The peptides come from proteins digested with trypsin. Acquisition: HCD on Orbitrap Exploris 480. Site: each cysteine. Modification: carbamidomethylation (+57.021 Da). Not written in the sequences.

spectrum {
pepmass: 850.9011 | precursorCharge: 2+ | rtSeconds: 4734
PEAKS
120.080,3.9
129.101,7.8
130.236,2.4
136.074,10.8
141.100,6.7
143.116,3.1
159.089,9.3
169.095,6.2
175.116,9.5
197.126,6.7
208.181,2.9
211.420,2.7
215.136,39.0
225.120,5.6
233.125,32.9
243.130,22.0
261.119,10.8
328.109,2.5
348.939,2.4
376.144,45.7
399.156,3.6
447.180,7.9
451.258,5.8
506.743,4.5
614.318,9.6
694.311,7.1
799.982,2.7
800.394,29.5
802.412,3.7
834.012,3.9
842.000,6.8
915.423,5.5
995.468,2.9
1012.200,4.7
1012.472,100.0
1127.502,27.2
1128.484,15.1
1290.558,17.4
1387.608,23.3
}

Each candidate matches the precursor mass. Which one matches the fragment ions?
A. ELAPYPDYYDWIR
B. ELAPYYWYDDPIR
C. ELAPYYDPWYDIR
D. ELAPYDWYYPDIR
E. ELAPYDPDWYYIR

Answer: E
In terms of matched b and y ions, the counts are 7 for A, 6 for B, 6 for C, 8 for D and 12 for E.

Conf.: confident
Identified fragments: y1 (175.116), y3 (451.258), y4 (614.318), y5 (800.394), y6 (915.423), y7 (1012.472), y7(2+) (506.743), y8 (1127.502), y9 (1290.558), y10 (1387.608), y10(2+) (694.311), b2 (243.130), b2-18 (225.120), a2 (215.136), int. AP-28 (141.100), int. AP (169.095), int. PY-28 (233.125), int. PY (261.119), int. DPD (328.109), int. PYD (376.144), int. APYD (447.180), imm. Y (136.074), imm. W (159.089)